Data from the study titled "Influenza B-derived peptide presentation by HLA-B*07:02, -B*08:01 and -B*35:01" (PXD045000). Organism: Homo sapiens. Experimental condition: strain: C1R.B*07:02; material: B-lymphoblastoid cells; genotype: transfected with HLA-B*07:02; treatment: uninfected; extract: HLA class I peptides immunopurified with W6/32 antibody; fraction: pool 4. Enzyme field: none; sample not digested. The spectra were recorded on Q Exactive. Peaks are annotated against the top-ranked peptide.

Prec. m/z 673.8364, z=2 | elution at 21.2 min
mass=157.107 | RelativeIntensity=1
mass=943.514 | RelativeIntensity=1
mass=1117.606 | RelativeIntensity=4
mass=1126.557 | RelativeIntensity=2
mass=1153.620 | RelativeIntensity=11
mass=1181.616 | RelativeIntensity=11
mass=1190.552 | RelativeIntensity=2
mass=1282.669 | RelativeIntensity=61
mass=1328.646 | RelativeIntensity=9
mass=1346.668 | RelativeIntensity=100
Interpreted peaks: y10 1190.552; b8 943.514; b10 1181.616; y10-CH4SO 1126.557; a10 1153.620; precursor 1346.668
Interpretation: RPIGEFSRTHM(ox)
How sure: probable
PTMs: oxidation on M11; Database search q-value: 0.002; From protein: High affinity cationic amino acid transporter 1 (SLC7A1, P30825); Protein positions: 142-152; Neutral mass: 1345.658 Da; Residues the ladder does not order: P2-R8, T9-H10